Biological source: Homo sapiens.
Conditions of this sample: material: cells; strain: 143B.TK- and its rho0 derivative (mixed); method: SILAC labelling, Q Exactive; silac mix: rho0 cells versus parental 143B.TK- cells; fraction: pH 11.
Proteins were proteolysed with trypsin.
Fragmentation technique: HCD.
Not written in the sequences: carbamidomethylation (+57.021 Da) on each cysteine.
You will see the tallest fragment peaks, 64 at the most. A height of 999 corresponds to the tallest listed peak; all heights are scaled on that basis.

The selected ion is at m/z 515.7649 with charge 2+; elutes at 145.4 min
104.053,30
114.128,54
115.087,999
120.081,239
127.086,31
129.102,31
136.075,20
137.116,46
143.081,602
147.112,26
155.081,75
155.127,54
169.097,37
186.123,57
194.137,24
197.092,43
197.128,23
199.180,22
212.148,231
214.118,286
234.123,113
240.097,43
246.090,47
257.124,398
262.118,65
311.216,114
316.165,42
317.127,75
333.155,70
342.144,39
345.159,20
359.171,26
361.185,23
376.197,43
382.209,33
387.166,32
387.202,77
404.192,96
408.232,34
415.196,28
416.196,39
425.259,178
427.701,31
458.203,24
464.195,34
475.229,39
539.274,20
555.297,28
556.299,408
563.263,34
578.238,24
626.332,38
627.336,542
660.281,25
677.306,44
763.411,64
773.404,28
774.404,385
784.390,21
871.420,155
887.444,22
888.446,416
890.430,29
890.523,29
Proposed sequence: [+43.0058]-VNFAHFPR
Confidence in the match: 0.85
Other candidates: other, 0.15
Modifications: carbamylation on the N-terminus; Calculated monoisotopic mass: 1029.5144 Da; Intensity explained: 67%; Bonds covered: 4 of 7; From protein: Leucine-rich repeat transmembrane neuronal protein 1 (LRRTM1, Q86UE6); Protein positions: 224-231
Explained peaks: 556.299 = y4; 627.336 = y5; 774.404 = y6; 888.446 = y7; 143.081 = b1; 257.124 = b2; 404.192 = b3; 475.229 = b4; 539.274 = y4-NH3; 871.420 = y7-NH3; 240.097 = b2-NH3; 387.166 = b3-NH3; 458.203 = b4-NH3; 115.087 = a1; 376.197 = a3; 234.123 = internal NF-CO; 262.118 = internal NF; 333.155 = internal NFA; 120.081 = imm F